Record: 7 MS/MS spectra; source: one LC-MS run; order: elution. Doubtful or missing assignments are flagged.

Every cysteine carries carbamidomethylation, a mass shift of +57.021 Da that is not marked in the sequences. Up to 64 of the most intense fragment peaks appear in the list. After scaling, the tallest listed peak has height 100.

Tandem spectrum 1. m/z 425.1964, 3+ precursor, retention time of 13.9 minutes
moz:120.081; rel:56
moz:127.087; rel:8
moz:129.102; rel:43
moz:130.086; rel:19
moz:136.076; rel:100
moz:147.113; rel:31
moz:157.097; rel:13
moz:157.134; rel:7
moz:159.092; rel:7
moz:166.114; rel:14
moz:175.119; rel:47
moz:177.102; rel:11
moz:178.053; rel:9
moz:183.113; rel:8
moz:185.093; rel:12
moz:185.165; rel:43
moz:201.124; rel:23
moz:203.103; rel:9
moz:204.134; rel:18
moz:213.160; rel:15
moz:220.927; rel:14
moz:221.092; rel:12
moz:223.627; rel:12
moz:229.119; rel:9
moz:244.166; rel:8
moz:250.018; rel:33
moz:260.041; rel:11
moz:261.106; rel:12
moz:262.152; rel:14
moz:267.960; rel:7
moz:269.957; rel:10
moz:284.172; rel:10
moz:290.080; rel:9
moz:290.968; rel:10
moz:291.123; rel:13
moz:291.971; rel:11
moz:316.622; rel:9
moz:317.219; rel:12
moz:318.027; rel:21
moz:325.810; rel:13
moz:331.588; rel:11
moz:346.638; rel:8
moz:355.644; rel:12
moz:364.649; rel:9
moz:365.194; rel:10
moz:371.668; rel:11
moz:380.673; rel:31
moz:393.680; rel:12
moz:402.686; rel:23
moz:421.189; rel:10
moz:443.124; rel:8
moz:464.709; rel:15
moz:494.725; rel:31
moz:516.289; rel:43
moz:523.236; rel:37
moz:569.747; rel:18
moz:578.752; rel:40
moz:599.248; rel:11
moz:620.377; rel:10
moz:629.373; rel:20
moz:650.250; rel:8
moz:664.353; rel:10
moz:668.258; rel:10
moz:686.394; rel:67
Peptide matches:
- VEGFLEEDRR and an aluminium ion in place of three protons (+23.958 Da), position not fixed by the fragments (very likely)
Assigned peaks:
120.08	immonium F
166.11	y2++
175.12	y1
201.12	a2
229.12	b2
291.12	y4-H2O++
355.64	y5-H2O++
364.65	y5++
421.19	y6++
494.73	y7++
523.24	y8++
578.75	y9-H2O++
599.25	y4

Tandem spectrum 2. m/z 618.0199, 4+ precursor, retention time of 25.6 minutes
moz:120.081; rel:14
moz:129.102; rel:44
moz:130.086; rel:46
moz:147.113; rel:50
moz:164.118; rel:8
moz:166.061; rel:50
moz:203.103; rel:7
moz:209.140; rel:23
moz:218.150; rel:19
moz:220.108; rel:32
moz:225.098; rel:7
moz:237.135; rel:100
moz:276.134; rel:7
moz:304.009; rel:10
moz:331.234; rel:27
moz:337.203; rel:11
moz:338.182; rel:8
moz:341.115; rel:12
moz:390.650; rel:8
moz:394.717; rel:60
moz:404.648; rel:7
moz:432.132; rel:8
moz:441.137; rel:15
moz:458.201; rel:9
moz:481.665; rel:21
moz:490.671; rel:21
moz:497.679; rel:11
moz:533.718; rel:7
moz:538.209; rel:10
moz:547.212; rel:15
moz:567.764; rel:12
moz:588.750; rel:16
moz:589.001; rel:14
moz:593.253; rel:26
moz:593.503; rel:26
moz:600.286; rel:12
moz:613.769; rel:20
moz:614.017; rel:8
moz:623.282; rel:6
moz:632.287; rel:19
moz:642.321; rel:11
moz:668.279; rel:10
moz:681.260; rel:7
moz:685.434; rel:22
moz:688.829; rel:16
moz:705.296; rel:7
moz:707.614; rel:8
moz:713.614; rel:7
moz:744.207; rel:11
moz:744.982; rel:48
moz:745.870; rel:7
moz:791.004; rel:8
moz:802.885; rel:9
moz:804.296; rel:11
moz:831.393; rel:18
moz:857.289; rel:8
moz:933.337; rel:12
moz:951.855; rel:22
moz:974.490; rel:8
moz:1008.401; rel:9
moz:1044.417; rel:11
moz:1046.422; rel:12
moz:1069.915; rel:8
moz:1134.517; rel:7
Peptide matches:
- YVHPLTEEAIEEMERDGLER with an iron(III) ion in place of three protons (+52.911 Da); the site is not settled (toss-up)
Assigned peaks:
538.21	b9-H2O++
547.21	b9++
567.76	y9++
613.77	prec-NH3++++
614.02	prec-NH3++++ 13C
623.28	y10-H2O++
632.29	y10++
668.28	b11++
688.83	y11++
1134.52	y9

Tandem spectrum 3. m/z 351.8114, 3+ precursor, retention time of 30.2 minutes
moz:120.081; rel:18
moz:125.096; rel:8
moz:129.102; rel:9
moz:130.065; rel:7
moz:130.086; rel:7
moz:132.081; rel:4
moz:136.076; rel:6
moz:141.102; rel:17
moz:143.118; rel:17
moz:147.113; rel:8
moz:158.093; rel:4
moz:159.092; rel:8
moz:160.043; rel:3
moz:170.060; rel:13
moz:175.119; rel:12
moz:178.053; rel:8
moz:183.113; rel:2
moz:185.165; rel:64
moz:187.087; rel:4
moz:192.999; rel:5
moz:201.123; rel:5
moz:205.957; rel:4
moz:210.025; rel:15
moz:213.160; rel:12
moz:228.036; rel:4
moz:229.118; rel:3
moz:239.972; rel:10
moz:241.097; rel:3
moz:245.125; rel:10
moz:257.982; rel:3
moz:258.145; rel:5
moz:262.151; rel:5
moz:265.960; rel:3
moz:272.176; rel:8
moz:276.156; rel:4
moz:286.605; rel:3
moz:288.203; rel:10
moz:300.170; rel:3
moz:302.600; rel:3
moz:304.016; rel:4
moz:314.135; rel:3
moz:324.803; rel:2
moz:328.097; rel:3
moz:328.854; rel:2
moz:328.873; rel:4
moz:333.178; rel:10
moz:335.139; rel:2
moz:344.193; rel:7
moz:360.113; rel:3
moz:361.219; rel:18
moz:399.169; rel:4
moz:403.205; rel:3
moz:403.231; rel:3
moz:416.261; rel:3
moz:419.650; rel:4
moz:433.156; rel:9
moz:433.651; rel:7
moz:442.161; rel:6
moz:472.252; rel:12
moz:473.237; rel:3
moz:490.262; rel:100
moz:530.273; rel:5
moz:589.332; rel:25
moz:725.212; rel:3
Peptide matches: no confident match

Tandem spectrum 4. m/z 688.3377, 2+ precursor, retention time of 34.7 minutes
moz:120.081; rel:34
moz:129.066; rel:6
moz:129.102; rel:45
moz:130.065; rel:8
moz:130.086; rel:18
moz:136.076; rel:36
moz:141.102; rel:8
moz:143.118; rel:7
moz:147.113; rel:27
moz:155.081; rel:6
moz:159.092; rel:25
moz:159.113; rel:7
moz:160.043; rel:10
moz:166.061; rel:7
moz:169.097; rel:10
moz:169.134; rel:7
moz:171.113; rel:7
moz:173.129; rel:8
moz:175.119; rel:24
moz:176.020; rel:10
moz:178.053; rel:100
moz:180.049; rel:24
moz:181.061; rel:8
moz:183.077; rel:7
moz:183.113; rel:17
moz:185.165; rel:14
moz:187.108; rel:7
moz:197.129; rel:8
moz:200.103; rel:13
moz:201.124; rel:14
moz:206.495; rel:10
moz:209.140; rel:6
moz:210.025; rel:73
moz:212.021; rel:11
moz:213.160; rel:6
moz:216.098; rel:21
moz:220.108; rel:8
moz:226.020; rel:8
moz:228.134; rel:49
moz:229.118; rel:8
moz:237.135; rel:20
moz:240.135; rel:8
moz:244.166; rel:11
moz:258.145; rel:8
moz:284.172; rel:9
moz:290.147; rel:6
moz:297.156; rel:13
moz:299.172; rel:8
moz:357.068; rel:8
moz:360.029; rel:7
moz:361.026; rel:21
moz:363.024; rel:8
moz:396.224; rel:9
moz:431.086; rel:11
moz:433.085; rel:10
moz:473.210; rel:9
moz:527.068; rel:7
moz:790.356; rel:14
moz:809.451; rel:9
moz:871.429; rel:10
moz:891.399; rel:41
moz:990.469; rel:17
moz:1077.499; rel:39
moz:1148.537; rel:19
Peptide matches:
- GAVASVTFD[Dehydrated]DFHK (toss-up)
- GAVASVTFDD[Dehydrated]FHK (toss-up)
Same sequence; the site is what is uncertain.
Assigned peaks (best match):
120.08	immonium F
129.07	b2
129.10	y1-H2O
130.09	y1-NH3
147.11	y1
228.13	b3
240.14	internal-VAS-H2O
258.15	internal-VAS
284.17	y2
299.17	b4
790.36	y6
891.40	y7
990.47	y8
1077.50	y9
1148.54	y10

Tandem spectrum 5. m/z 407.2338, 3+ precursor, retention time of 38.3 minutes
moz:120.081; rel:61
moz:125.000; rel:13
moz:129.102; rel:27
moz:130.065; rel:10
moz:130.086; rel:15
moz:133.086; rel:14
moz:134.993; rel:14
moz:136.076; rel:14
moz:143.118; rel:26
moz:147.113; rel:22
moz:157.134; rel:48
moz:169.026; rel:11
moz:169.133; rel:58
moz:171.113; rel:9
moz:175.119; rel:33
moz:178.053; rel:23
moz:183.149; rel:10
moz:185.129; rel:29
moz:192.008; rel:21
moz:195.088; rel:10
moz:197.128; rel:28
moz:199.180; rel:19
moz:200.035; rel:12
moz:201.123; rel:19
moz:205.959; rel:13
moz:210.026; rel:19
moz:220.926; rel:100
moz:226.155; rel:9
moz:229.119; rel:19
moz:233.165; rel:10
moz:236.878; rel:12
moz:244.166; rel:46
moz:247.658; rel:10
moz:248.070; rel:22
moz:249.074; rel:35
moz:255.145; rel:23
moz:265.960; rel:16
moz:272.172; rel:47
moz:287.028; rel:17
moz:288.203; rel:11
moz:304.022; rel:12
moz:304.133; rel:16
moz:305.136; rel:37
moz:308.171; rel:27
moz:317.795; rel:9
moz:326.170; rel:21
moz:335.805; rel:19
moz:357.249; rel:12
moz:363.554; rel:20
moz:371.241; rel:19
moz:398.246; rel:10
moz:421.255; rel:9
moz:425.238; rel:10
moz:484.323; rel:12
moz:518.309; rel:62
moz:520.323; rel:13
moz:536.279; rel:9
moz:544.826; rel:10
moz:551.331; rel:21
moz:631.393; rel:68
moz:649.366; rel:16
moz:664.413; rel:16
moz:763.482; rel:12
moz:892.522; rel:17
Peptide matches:
- MPVEVLGHLPK (very likely)
Assigned peaks:
129.10	y1-H2O
130.09	y1-NH3
147.11	y1
226.16	y2-H2O
244.17	y2
247.66	y4++
357.25	y3
363.55	y10+++
544.83	y10++
551.33	y5
664.41	y6
763.48	y7
892.52	y8

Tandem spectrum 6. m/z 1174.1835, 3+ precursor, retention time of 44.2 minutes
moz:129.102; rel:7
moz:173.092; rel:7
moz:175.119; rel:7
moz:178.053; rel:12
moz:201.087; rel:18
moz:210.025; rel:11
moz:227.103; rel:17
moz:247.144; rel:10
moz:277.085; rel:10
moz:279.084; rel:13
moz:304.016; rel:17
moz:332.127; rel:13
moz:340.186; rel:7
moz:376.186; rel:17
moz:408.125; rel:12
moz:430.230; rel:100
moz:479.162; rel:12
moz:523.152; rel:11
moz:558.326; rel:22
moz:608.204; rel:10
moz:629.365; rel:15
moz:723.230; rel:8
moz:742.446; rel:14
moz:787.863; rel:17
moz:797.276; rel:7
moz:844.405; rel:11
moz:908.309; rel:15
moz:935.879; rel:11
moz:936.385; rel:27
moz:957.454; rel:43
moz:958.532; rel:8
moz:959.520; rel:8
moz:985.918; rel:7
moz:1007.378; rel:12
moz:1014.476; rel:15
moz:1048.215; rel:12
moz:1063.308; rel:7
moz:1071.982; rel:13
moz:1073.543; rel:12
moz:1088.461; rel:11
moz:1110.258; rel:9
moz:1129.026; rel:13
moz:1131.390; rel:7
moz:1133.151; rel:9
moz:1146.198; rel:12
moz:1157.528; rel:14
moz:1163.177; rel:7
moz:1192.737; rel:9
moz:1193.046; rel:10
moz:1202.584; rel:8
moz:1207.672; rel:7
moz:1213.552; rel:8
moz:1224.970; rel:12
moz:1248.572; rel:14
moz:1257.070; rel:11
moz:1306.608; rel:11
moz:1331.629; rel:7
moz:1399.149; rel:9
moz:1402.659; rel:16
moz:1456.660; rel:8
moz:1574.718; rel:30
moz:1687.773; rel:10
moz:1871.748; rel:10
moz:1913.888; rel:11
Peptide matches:
- AEMM[Oxidation]EDGQVQEIDNPELGDAEEDSELAKPGEK selected as M+1 (very likely)
Assigned peaks:
129.10	y1-H2O
173.09	a2
201.09	b2
227.10	internal-PE
277.09	internal-M[Oxidation]E
279.08	internal-MM[Oxidation]
332.13	b3
340.19	internal-PEL
408.13	internal-EMM[Oxidation]
430.23	y4
479.16	b4
523.15	internal-MM[Oxidation]ED
558.33	y5
608.20	b5
629.37	y6
723.23	b6
742.45	y7
787.86	y15++
844.41	y16++
908.31	b8
957.45	y18++
958.53	y9
1007.38	b9
1014.48	y19++
1071.98	y20++
1073.54	y10
1193.05	y22++
1202.58	y11
1248.57	y23-NH3++
1257.07	y23++
1306.61	y24++
1331.63	y12
1399.15	y26++
1402.66	y13
1456.66	y27++
1574.72	y15
1687.77	y16
1913.89	y18

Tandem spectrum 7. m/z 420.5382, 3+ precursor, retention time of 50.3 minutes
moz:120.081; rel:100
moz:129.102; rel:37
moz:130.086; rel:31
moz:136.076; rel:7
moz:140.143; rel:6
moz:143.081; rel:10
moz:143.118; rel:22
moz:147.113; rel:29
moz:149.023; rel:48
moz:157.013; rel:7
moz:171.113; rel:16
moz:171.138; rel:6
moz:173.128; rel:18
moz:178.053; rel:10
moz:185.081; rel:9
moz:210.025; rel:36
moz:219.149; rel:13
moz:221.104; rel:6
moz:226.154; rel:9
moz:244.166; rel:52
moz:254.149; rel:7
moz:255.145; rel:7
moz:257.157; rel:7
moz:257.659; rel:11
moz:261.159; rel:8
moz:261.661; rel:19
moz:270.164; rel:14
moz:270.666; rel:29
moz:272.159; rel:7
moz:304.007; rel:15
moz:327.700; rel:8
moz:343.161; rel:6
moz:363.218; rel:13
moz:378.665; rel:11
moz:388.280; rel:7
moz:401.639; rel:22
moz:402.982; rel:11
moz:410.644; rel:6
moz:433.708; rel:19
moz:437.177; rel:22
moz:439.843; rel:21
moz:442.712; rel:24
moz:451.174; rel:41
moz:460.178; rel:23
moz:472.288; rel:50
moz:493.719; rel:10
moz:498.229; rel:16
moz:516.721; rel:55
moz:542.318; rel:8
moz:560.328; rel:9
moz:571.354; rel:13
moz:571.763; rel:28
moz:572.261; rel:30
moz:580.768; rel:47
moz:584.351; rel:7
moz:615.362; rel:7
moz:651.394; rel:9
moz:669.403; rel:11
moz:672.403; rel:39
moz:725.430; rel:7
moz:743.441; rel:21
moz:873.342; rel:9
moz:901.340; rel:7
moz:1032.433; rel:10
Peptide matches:
- VFEFGGPEVLK plus a calcium ion in place of two protons (+37.947 Da), site not determined (long shot)
Assigned peaks:
120.08	immonium F
129.10	y1-H2O
130.09	y1-NH3
147.11	y1
219.15	a2
433.71	y8-H2O++
442.71	y8++
498.23	y9-H2O++
571.76	y10-H2O++
572.26	y10-NH3++
580.77	y10++
873.34	a8
901.34	b8

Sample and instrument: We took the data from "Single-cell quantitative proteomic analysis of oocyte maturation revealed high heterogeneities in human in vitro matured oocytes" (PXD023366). The biological source of the sample is Homo sapiens. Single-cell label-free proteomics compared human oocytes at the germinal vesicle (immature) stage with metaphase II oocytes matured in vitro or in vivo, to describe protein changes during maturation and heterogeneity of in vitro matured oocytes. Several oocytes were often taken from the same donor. Sample conditions: material: oocyte (single cell); time: metaphase II; treatment: in vivo maturation. Proteins were proteolysed with trypsin. Mass spectrometer Q Exactive HF, fragmentation HCD.